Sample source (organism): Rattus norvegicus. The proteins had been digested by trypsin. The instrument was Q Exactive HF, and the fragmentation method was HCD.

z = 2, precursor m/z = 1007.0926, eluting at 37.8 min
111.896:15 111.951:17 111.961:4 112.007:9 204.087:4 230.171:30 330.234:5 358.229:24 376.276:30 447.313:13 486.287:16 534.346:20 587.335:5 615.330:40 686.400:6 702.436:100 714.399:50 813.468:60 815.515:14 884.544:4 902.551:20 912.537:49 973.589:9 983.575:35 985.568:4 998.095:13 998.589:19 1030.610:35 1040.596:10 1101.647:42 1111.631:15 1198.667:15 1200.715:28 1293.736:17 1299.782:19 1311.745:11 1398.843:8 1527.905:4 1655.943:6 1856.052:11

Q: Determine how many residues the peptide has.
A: Length: 16 residues.

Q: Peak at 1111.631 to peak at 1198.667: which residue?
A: The gap amounts to 87.036; the matching residue is serine (S) at residue mass 87.032.

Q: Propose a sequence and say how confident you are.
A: (tmt)-QQEVVVAGASLPASAK(tmt)
Confidence: almost certain, 99%

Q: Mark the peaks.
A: {"702.436": "y5", "813.468": "b5", "714.399": "b4", "912.537": "b6", "1101.647": "y10", "615.330": "b3", "1030.610": "y9", "983.575": "b7", "230.171": "tag ion", "376.276": "y1", "1200.715": "y11", "358.229": "b1", "534.346": "y3", "902.551": "y7", "998.589": "precursor-H2O++ iso1", "1299.782": "y12", "1293.736": "b11-H2O", "486.287": "b2", "1198.667": "b10", "1111.631": "b9", "815.515": "y6", "447.313": "y2", "998.095": "precursor-H2O++", "1311.745": "b11", "1040.596": "b8", "973.589": "y8", "1398.843": "y13", "686.400": "a4", "1655.943": "y15", "587.335": "a3", "330.234": "a1", "1527.905": "y14", "884.544": "y7-H2O"}

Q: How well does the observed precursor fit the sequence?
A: Calc. m/z 1007.0909, error +1.7 ppm.